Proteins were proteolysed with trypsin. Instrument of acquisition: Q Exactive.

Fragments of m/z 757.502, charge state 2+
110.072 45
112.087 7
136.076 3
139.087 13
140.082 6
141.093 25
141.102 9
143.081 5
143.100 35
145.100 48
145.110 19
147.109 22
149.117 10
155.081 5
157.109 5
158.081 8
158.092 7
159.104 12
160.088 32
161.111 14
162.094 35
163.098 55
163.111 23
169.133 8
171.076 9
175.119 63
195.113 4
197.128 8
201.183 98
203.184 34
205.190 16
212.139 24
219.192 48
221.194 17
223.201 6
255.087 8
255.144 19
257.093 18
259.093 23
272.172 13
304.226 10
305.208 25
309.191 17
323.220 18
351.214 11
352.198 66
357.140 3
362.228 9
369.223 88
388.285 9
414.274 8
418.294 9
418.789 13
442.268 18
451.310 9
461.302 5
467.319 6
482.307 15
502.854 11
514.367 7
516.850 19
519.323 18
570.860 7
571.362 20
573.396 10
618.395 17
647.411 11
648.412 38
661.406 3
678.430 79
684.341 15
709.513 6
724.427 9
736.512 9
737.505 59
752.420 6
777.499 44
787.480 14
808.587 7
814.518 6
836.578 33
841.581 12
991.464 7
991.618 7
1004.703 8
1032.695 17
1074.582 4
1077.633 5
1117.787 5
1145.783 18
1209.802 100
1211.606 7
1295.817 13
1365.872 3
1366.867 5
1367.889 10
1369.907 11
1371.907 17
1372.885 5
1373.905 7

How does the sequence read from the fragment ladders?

Neutral mass 1512.989 Da (precursor m/z 757.502, 2+).

y-ion ladder, read starting at the C-terminus, from H2O plus a proton (19.018):
y1 175.119: +156.101 = R
y2 272.172: +97.053 = P
y3 369.223: +97.051 = P
y4 482.307: +113.084 = L/I
y6 678.430: +196.123 = a gap, perhaps P + V
y7 777.499: +99.069 = V
Gap between the last y ion and the whole peptide (MH+): 736.50 = K(+304.21) with the terminal +304.21

Starting from a proton (1.007), the b series reads from the N-terminus:
b1 737.505: +736.498 = K(+304.21) with the terminal +304.21
b2 836.578: +99.073 = V
b4 1032.695: +196.117 = a gap, perhaps P + V
b5 1145.783: +113.088 = L/I
MH+ less water exceeds the last b ion by 350.20, corresponding to unidentified residues

Combined: [iTRAQ8plex]-K[iTRAQ8plex]V<gap 196.117>LPPR. These steps give only the mass of each gap. Read L as L or I.

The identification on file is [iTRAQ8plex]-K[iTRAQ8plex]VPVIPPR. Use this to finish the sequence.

Gap 196.117 -> PV (196.121)
Peptide mass: 1512.997 Da (calculated).

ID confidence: 99%
Assignments: [(112.09, "immonium R-NH3"), (157.11, "y1-H2O"), (158.09, "y1-NH3"), (175.12, "y1"), (255.14, "y2-NH3"), (272.17, "y2"), (351.21, "y3-H2O"), (352.20, "y3-NH3"), (369.22, "y3"), (482.31, "y4"), (516.85, "b4++"), (573.40, "b5++"), (661.41, "y6-NH3"), (678.43, "y6"), (709.51, "a1"), (737.51, "b1"), (777.50, "y7"), (808.59, "a2"), (836.58, "b2"), (1004.70, "a4"), (1032.70, "b4"), (1117.79, "a5"), (1145.78, "b5")]